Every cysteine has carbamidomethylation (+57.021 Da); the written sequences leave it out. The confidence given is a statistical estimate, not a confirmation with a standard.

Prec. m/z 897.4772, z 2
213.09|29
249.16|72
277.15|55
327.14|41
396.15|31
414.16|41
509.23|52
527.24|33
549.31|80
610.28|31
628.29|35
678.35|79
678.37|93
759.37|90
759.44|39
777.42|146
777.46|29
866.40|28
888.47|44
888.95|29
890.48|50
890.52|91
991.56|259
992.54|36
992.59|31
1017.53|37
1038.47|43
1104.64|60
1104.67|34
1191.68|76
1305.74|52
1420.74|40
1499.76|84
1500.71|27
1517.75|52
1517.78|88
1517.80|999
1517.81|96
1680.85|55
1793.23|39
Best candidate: LYPDNSLTLVENFLR
Assignment confidence: near certain
Mods: none
Mass error: +2.2 ppm
Explained intensity: 72%
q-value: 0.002
Peptide ends: one end was not made by the enzyme
Stretches of unproven order: N12-R15
Labelled peaks:
213.09,int. PD
249.16,a2
277.15,b2
414.16,int. PDNS
527.24,int. PDNSL
549.31,y4
628.29,int. PDNSLT
678.37,y5
777.42,y6
888.47,p-H2O²⁺
888.95,p-NH3²⁺
890.52,y7
991.56,y8
1017.53,b9
1104.64,y9
1191.68,y10
1305.74,y11
1420.74,y12
1499.76,y13-H2O
1517.80,y13
1680.85,y14

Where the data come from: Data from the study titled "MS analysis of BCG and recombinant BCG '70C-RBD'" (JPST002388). Protein digestion was performed with trypsin. Instrument of acquisition: TripleTOF 5600.